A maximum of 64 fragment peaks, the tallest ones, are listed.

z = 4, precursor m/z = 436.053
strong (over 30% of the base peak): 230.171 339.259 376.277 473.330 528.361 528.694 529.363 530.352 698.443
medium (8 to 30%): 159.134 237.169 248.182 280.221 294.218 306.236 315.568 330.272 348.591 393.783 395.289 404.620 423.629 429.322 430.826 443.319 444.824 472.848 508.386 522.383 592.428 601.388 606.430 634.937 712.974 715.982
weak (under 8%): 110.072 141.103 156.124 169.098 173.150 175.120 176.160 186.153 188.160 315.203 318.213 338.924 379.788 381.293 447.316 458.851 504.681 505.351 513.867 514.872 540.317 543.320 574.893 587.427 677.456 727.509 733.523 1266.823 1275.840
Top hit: [TMT6plex]-K[TMT6plex]K[TMT6plex]VPAGPK[TMT6plex] (99%)
Molecular formula: C70[13C]16H149N15[15N]4O17
Calculated monoisotopic mass: 1740.1797 Da
Bond coverage: 7 of 7
Source protein: Large ribosomal subunit protein uL30 (Rpl7, P14148)
Position in protein: 20-27
Residues whose order the peaks leave open: none
Fragment ions: 376.277 -> y1; 473.330 -> y2; 237.169 -> y2++; 530.352 -> y3; 601.388 -> y4; 698.443 -> y5; 587.427 -> b1; 294.218 -> b1++; 472.848 -> b2++; 315.568 -> b2+++; 522.383 -> b3++; 348.591 -> b3+++; 606.430 -> b5++; 404.620 -> b5+++; 634.937 -> b6++; 423.629 -> b6+++; 513.867 -> b3-NH3++; 230.171 -> cleaved tag

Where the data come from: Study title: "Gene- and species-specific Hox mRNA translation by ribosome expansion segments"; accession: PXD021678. This one is from Mus musculus. Sample conditions: strain: C3H/10T1/2; material: cell lysate; extract: 4xS1m aptamer RNA pulldown, RNase A eluate. Digestion enzyme: trypsin. These are HCD spectra acquired on LTQ Orbitrap Elite.